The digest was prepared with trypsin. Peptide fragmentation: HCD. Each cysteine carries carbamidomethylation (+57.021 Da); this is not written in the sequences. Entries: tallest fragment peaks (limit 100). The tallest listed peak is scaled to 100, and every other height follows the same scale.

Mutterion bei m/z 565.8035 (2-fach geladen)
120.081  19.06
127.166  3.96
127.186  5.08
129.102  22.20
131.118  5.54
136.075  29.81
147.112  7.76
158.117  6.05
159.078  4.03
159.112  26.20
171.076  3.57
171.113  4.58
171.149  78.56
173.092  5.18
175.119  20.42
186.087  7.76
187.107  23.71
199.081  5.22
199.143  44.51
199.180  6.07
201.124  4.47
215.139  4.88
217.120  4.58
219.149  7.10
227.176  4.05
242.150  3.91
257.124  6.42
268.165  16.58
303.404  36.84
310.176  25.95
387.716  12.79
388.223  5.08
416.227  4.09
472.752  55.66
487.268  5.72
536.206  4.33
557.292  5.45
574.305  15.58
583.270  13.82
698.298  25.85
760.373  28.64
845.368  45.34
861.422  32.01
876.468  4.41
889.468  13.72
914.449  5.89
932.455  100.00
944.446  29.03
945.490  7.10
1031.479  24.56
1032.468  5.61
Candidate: VVATGEWNVR
ID confidence: very high, 99%
Alternative assignments: none in contention
Modified residues: none; Molecular formula: C50H79N15O15; Theoretical neutral mass: 1129.5880 Da; Precursor error: +3.9 ppm; Intensity explained: 37%; Neutral mass: 1129.592 Da; Order not fixed by the main ion series: G5-E6, W7-V9
Fragment assignments: y1 (175.119); y4 (574.305); y6 (760.373); y7 (861.422); y8 (932.455); b2 (199.143); b6 (557.292); y8-H2O (914.449); a2 (171.149)